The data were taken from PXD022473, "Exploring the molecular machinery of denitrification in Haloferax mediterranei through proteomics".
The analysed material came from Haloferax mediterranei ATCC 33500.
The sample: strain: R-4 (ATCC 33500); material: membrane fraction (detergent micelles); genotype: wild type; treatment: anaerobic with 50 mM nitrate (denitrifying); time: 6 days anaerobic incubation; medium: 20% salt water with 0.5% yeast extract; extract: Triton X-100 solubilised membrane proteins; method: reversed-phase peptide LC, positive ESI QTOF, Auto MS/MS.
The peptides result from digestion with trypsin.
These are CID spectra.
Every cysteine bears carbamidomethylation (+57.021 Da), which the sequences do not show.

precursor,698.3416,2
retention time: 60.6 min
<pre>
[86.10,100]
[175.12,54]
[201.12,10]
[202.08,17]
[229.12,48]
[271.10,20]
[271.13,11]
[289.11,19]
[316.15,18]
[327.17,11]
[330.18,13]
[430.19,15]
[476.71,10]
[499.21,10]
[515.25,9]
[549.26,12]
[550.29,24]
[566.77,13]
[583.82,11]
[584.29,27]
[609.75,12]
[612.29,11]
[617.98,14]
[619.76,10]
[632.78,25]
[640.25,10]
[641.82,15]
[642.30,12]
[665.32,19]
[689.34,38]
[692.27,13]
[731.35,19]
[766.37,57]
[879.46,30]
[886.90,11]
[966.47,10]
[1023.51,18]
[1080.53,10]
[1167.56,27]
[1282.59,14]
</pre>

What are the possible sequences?
* LDSGGSLTDFEVR (confidence 99%)

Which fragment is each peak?
mz,ion
175.12,y1+
550.29,y4+
665.32,y5+
766.37,y6+
879.46,y7+
966.47,y8+
1023.51,y9+
1080.53,y10+
1167.56,y11+
584.29,y11++
1282.59,y12+
229.12,b2+
316.15,b3+
430.19,b5+
731.35,b8+
632.78,y12-H2O++
499.21,b6-H2O+
612.29,b7-H2O+
201.12,a2+
689.34,precursor-H2O++
202.08,SGG internal
289.11,SGGS internal
86.10,imm(L/I)

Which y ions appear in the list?
y1, y4, y5, y6, y7, y8, y9, y10, y11 and y12.

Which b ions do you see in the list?
b2, b3, b5 and b8.